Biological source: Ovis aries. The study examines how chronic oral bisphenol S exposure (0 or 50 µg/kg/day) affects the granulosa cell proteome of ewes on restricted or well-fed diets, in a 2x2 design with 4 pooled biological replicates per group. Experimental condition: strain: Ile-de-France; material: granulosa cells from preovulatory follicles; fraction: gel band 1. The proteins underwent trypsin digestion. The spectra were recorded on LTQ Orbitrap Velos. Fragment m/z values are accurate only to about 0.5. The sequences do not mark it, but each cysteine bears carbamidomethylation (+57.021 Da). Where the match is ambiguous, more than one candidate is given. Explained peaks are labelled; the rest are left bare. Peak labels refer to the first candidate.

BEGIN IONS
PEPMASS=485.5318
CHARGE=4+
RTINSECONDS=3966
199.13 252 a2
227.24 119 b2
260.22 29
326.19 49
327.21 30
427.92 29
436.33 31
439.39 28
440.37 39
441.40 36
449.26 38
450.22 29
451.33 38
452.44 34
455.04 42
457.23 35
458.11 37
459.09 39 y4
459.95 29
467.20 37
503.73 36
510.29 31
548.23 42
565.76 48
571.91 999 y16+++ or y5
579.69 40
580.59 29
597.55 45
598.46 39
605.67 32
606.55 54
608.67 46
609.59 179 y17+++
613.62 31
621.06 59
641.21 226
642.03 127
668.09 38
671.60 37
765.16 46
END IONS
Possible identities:
1) IIALGHSGFEVDKLIAQK | probable
Mods: none; Elemental formula: C89H147N23O25; Monoisotopic mass: 1938.0938 Da; Precursor mass error: +2.2 ppm; Intensity explained: 50%; Protein's organism: Ovis aries; Observed mass: 1938.098 Da